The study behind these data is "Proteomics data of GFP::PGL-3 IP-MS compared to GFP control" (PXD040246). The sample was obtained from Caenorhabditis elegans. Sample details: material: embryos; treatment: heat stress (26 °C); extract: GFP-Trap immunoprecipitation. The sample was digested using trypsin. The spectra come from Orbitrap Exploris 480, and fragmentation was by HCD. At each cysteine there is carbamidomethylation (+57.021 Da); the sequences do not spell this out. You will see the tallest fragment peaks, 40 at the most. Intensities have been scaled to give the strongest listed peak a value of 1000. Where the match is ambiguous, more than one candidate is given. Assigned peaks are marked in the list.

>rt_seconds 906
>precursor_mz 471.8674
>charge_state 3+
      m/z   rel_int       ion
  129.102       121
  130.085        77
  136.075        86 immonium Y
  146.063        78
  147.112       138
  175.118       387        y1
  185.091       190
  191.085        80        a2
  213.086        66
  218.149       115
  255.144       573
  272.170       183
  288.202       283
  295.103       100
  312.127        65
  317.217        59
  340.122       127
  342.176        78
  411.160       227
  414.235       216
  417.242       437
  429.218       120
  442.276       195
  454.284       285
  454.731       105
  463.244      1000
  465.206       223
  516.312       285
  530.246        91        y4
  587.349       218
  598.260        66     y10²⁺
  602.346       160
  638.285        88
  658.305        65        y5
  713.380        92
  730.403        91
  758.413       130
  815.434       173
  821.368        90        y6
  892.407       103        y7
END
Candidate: MSSSEAYQHMSR [90%]
Modified residues: none
Chemical formula: C56H88N18O21S2
Calculated mass: 1412.5813 Da
Intensity explained: 13%
Protein match: Elongation factor-like 1 (CELE_K10C3.5, O17944)
Location: 154-165
Taxon: Caenorhabditis elegans
Observed mass: 1412.580 Da